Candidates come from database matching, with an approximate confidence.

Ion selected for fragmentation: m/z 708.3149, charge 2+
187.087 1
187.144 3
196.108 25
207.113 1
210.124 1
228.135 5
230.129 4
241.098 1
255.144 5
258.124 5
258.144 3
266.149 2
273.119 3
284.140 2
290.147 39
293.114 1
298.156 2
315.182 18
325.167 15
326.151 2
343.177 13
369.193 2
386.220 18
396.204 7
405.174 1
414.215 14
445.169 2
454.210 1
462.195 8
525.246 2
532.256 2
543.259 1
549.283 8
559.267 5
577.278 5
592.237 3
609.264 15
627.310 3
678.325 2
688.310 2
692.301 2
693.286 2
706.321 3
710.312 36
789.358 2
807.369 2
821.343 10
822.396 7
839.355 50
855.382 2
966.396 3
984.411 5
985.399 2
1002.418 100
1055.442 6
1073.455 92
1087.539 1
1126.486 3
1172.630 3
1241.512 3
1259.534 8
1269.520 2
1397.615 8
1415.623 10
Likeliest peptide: (fo)-KWAYETFGDDR, 0.80; or K(fo)WAYETFGDDR, 0.10
Localization is not certain.
Protein match: Acetyl-CoA carboxylase (ACC1, Q00955)
Precursor neutral mass: 1414.615 Da
Matched peaks (first sequence): 230.13 -> int. WA-CO, 258.12 -> int. WA, 273.12 -> y2-NH3, 290.15 -> y2, 293.11 -> int. YE, 315.18 -> a2, 325.17 -> b2-H2O, 326.15 -> b2-NH3, 343.18 -> b2, 386.22 -> a3, 396.20 -> b3-H2O, 405.17 -> y3, 414.22 -> b3, 445.17 -> y4-NH3, 462.20 -> y4, 549.28 -> a4, 559.27 -> b4-H2O, 577.28 -> b4, 592.24 -> y5-NH3, 609.26 -> y5, 678.33 -> a5, 688.31 -> b5-H2O, 692.30 -> y6-H2O, 693.29 -> y6-NH3, 706.32 -> b5, 710.31 -> y6, 789.36 -> b6-H2O, 807.37 -> b6, 821.34 -> y7-H2O, 839.36 -> y7, 984.41 -> y8-H2O, 985.40 -> y8-NH3, 1002.42 -> y8, 1055.44 -> y9-H2O, 1073.46 -> y9, 1126.49 -> b9, 1241.51 -> b10, 1259.53 -> y10, 1415.62 -> p

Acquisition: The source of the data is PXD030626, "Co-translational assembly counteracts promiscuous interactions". The sample was prepared from Saccharomyces cerevisiae. Conditions of this sample: material: affinity pull-down eluate. The peptides come from proteins digested with trypsin. Measurements were performed with Orbitrap Fusion Lumos as the instrument. Fragments with a clear isotope pattern were recalculated as singly charged ions.